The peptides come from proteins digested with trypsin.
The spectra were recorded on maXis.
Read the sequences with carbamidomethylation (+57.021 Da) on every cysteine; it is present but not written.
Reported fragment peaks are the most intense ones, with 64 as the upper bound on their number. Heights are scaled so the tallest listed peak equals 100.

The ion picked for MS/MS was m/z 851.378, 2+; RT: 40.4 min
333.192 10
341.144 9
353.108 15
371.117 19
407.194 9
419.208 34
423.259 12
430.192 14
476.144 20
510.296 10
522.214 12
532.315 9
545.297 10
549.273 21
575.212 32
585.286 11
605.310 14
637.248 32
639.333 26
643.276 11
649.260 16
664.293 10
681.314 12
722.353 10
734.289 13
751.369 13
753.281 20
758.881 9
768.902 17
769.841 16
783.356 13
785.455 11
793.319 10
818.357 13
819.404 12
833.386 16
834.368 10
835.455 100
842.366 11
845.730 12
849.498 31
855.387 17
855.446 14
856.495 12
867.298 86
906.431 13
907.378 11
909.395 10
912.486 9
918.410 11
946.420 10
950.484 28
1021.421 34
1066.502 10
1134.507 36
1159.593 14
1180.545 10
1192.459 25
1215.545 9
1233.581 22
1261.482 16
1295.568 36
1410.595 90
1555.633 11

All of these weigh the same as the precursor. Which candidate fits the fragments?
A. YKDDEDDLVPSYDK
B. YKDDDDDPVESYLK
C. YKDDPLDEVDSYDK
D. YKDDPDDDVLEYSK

Choice B, YKDDDDDPVESYLK.

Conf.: 0.99
Annotation: y(7) = 835.46; y(12) = 1410.60; b(7) = 867.30; y(11) = 1295.57; b(5) = 637.25; y(8) = 950.48; y(5) = 639.33; b(10) = 1192.46; y(13) 2+ = 769.84; b(11)-H2O = 1261.48; y(3) = 423.26; b(4) = 522.21; precursor-H2O 2+ = 842.37; b(13) = 1555.63; y(10) = 1180.55; y(4) = 510.30; b(3) = 407.19